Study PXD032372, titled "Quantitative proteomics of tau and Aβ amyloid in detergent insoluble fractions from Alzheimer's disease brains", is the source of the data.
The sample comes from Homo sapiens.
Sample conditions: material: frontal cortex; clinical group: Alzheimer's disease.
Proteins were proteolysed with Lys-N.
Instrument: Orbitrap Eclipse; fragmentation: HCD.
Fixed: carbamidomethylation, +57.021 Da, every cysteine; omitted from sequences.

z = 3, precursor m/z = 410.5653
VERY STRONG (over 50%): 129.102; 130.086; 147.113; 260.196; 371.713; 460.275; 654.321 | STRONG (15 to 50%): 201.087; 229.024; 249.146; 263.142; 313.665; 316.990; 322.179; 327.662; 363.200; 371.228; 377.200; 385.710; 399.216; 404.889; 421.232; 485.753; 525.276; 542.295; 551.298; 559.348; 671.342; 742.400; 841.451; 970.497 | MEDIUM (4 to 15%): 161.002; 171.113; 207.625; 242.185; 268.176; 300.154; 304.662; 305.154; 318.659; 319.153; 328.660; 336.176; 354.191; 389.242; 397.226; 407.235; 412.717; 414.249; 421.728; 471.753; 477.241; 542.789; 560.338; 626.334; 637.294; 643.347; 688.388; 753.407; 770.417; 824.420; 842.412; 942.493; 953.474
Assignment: KREQEVAELK
Conf.: 0.99
Mods: none
Molecular formula: C52H92N16O18
Theoretical neutral mass: 1228.6776 Da
Mass error: -2.8 ppm
Share of listed intensity explained: 74%
Bonds covered: 8 of 9
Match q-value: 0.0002
Protein's organism: Homo sapiens
Order taken from the database: R2-E3
Assigned peaks: 129.102 [y_1-H2O], 130.086 [y_1-NH3], 147.113 [y_1], 171.113 [int. VA], 201.087 [int. AE], 207.625 [b_3²⁺], 242.185 [y_2-H2O], 260.196 [y_2], 263.142 [b_4-NH3²⁺], 268.176 [b_2-NH3], 300.154 [int. EVA], 327.662 [b_5-NH3²⁺], 336.176 [b_5²⁺], 371.228 [y_3-H2O], 377.200 [b_6-NH3²⁺], 385.710 [b_6²⁺], 389.242 [y_3], 397.226 [b_3-NH3], 404.889 [precursor-NH3³⁺], 412.717 [b_7-NH3²⁺], 414.249 [b_3], 421.232 [b_7²⁺], 460.275 [y_4], 477.241 [b_8-NH3²⁺], 485.753 [b_8²⁺], 525.276 [b_4-NH3], 542.295 [b_4], 542.789 [y_9-NH3²⁺], 551.298 [y_9²⁺], 559.348 [y_5], 643.347 [a_5], 654.321 [b_5-NH3], 671.342 [b_5], 688.388 [y_6], 770.417 [b_6], 824.420 [b_7-NH3], 841.451 [b_7], 942.493 [a_8], 953.474 [b_8-NH3], 970.497 [b_8]